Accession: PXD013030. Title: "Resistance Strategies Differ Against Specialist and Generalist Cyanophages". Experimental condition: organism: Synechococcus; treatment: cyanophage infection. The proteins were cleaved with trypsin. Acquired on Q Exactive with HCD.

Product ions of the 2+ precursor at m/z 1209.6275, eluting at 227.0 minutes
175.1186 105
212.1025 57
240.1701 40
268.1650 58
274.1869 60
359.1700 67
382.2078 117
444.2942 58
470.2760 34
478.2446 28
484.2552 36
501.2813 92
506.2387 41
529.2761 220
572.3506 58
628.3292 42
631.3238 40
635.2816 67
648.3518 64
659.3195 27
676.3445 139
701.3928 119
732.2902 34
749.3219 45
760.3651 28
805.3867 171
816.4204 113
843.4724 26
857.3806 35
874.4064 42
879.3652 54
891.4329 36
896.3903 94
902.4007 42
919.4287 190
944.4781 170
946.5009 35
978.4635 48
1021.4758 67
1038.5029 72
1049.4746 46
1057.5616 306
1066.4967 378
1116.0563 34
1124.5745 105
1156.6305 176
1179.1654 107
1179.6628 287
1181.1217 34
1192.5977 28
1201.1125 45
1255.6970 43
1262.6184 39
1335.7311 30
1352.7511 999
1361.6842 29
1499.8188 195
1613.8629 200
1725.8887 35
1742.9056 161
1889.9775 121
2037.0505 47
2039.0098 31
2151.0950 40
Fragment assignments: y1 +R at 175.1186, y2 +V at 274.1869, y4 +GI at 444.2942, y5 +Q at 572.3506, y6 +E at 701.3928, y7 +D at 816.4204, y8 +Q at 944.4781, y9 +L at 1057.5616, y10 +V at 1156.6305, y11 +V at 1255.6970, y12 +P at 1352.7511, y13 +F at 1499.8188, y14 +N at 1613.8629, y15 +E at 1742.9056, y16 +F at 1889.9775, y17 +F at 2037.0505, y18 +N at 2151.0950, y19²⁺ +P at 1124.5745, b2 +(cam)-LP at 268.1650, b3 +N at 382.2078, b4 +F at 529.2761, b5 +F at 676.3445, b6 +E at 805.3867, b7 +N at 919.4287, b8 +F at 1066.4967, b10 +PV at 1262.6184, b11 +V at 1361.6842, y12-NH3 at 1335.7311, y15-NH3 at 1725.8887, y19-NH3²⁺ at 1116.0563, b5-NH3 at 659.3195, b7-NH3 at 902.4007, b8-NH3 at 1049.4746, a2 at 240.1701, a4 at 501.2813, a5 at 648.3518, a7 at 891.4329, a8 at 1038.5029, precursor-NH3²⁺ at 1201.1125, internal-PN at 212.1025, internal-PNF at 359.1700, internal-PNFF at 506.2387, internal-PNFFE at 635.2816, internal-PNFFEN at 749.3219
Proposed sequence: (cam)-LPNFFENFPVVLQDEQGIVR (confidence 75%)
Precursor neutral mass: 2417.240 Da